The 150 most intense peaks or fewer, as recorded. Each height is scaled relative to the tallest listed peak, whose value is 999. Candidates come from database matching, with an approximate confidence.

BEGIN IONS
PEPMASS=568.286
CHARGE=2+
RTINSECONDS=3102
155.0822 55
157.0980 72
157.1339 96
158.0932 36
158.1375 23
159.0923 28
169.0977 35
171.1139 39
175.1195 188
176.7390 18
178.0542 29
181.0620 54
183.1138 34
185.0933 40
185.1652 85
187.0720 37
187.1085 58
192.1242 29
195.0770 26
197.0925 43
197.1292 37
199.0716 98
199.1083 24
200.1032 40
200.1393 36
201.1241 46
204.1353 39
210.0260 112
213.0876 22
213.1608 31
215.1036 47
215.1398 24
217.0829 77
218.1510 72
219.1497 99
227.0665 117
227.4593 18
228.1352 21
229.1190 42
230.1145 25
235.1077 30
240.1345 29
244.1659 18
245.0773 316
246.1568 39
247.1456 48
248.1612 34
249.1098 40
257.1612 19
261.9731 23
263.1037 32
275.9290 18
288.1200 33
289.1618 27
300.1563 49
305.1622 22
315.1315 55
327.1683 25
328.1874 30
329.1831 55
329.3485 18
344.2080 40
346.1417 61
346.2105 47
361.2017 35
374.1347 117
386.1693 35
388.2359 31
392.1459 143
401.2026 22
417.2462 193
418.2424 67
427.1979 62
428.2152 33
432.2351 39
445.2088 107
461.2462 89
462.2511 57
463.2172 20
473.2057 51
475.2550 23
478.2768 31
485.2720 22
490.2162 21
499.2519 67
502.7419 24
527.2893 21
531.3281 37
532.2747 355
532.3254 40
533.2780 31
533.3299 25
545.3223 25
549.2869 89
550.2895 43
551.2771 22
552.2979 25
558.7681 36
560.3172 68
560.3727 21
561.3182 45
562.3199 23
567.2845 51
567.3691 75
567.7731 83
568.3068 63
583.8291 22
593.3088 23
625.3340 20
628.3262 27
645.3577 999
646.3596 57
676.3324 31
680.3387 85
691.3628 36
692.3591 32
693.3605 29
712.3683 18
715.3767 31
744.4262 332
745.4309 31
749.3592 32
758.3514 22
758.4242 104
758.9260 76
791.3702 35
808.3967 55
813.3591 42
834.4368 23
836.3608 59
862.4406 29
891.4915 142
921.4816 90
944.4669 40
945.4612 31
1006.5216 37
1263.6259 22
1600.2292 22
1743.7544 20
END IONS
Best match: EDFVLDAQAK (almost certain)
Calculated monoisotopic mass: 1134.5557 Da | Matched intensity: 48% | Cleavages seen: 8 of 9 | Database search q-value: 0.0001 | Protein: Plastid lipid-associated protein/fibrillin conserved domain-containing protein (CHLRE_12g534250v5, A8IVP7) | Position in protein: 123-132 | Species: Chlamydomonas reinhardtii | Neutral mass: 1134.557 Da | Stretches of unproven order: A9-K10
Annotation: 185.1652 int VL-CO, 187.0720 int DA, 200.1032 int AQ, 200.1393 y(2)-H2O, 201.1241 y(2)-NH3, 213.1608 int VL, 217.0829 a(2), 218.1510 y(2), 219.1497 int FV-CO, 227.0665 b(2)-H2O, 229.1190 int LD, 235.1077 int DF-CO, 245.0773 b(2), 247.1456 int FV, 263.1037 int DF, 300.1563 int LDA, 315.1315 int DAQ, 328.1874 int VLD, 329.1831 y(3)-NH3, 346.2105 y(3), 374.1347 b(3)-H2O, 386.1693 int DAQA, 392.1459 b(3), 417.2462 y(4), 428.2152 int LDAQ, 473.2057 b(4)-H2O, 475.2550 int DFVL, 532.2747 y(5), 533.2780 y(5) iso1, 628.3262 y(6)-NH3, 645.3577 y(6), 646.3596 y(6) iso1, 744.4262 y(7), 745.4309 y(7) iso1, 891.4915 y(8), 1006.5216 y(9)

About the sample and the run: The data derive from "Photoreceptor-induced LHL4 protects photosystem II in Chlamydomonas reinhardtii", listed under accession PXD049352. The material is from Chlamydomonas reinhardtii. The peptides result from digestion with trypsin. Instrument for these spectra: Orbitrap Exploris 480.